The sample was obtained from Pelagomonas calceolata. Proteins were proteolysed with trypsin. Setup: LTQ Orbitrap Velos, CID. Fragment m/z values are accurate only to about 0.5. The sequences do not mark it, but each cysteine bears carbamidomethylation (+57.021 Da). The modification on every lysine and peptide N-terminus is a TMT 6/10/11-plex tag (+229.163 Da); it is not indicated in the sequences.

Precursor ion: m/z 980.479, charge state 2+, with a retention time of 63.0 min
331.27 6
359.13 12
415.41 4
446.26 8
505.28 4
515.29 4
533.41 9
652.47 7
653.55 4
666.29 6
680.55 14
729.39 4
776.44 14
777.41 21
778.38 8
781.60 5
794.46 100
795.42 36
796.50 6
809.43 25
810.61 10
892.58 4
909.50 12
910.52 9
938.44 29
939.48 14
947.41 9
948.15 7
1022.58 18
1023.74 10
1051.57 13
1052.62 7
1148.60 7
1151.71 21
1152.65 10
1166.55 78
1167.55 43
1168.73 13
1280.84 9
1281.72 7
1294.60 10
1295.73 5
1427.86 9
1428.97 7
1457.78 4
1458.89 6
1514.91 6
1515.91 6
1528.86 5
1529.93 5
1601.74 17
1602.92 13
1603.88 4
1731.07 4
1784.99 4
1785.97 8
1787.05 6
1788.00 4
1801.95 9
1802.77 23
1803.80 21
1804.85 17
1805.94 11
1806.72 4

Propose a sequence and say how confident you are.
#1 ESSFEELDQYASGLR, probability 99%

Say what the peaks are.
331.27 a1, 359.13 b1, 415.41 y4-NH3, 446.26 b2, 505.28 a3, 515.29 b3-H2O, 533.41 b3, 652.47 a4, 666.29 y6, 680.55 b4, 776.44 y7-H2O, 777.41 y7-NH3, 778.38 y7-NH3 13C, 794.46 y7, 795.42 y7 13C, 809.43 b5, 810.61 b5 13C, 892.58 y8-NH3, 909.50 y8, 938.44 b6, 939.48 b6 13C, 1022.58 y9, 1023.74 y9 13C, 1051.57 b7, 1052.62 b7 13C, 1148.60 b8-H2O, 1151.71 y10, 1152.65 y10 13C, 1166.55 b8, 1167.55 b8 13C, 1280.84 y11, 1281.72 y11 13C, 1294.60 b9, 1295.73 b9 13C, 1427.86 y12, 1428.97 y12 13C, 1457.78 b10, 1528.86 b11, 1601.74 y14, 1602.92 y14 13C, 1785.97 b14, 1787.05 b14 13C

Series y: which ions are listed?
y6, y7, y8, y9, y10, y11, y12 and y14.